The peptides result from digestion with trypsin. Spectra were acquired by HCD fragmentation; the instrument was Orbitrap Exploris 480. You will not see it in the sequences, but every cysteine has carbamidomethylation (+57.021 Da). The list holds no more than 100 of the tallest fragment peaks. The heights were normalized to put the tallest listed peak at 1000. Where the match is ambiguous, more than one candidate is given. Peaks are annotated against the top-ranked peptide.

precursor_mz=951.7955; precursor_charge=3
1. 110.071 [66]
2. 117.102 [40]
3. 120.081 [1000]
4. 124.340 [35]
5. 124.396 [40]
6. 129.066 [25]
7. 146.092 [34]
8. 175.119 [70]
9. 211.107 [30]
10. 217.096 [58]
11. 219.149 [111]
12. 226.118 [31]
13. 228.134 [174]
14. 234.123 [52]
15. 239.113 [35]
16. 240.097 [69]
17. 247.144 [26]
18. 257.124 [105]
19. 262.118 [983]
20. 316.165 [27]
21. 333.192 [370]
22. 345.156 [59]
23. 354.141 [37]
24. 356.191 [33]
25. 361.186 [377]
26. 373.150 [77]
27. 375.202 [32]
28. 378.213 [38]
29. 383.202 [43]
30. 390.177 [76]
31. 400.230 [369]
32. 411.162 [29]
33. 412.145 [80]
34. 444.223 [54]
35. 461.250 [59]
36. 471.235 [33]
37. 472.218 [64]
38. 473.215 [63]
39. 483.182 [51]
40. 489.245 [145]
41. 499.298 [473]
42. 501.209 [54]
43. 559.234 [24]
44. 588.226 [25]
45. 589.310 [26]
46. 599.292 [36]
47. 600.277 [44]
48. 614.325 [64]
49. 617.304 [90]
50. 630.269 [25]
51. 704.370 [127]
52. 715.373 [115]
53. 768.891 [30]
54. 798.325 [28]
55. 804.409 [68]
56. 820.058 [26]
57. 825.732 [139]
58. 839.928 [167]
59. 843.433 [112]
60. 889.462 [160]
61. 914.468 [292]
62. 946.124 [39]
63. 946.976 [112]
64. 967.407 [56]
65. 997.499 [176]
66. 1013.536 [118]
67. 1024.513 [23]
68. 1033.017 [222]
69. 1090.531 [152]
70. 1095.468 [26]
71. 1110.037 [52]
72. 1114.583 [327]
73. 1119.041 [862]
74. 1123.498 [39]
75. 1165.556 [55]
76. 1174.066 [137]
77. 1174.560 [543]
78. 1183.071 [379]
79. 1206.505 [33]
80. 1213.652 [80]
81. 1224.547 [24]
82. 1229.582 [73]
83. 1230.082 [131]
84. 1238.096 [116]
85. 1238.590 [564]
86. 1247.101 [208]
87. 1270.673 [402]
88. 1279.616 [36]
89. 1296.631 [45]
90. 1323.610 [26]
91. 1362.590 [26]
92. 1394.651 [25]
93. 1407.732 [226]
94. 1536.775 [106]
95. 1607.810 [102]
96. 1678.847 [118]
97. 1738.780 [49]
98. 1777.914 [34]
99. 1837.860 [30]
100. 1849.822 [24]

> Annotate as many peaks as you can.
* 175.119 = y1
* 400.230 = y4
* 499.298 = y5
* 614.325 = y6
* 715.373 = y7
* 843.433 = y8
* 914.468 = y9
* 1013.536 = y10
* 1114.583 = y11
* 1213.652 = y12
* 1270.673 = y13
* 1407.732 = y14
* 704.370 = y14++
* 1536.775 = y15
* 768.891 = y15++
* 1607.810 = y16
* 804.409 = y16++
* 1678.847 = y17
* 839.928 = y17++
* 1777.914 = y18
* 889.462 = y18++
* 946.976 = y19++
* 997.499 = y20++
* 1033.017 = y21++
* 1090.531 = y22++
* 1119.041 = y23++
* 1183.071 = y24++
* 1247.101 = y25++
* 1296.631 = y26++
* 262.118 = b3
* 361.186 = b4
* 489.245 = b5
* 617.304 = b6
* 383.202 = y4-NH3
* 1024.513 = y21-NH3++
* 1110.037 = y23-H2O++
* 1174.066 = y24-H2O++
* 1174.560 = y24-NH3++
* 1238.096 = y25-H2O++
* 1238.590 = y25-NH3++
* 471.235 = b5-H2O
* 472.218 = b5-NH3
* 599.292 = b6-H2O
* 600.277 = b6-NH3
* 234.123 = a3
* 333.192 = a4
* 461.250 = a5
* 589.310 = a6
* 946.124 = precursor-NH3+++
* 129.066 = int. GA
* 219.149 = int. FV-CO
* 226.118 = int. PGA
* 228.134 = int. VQ
* 247.144 = int. FV
* 257.124 = int. QQ
* 356.191 = int. VQQ
* 375.202 = int. FVQ
* 110.071 = immonium H
* 120.081 = immonium F

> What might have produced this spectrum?
* GGFVQQGDATDVAAEHGVTVAQTDVPGAR (0.99)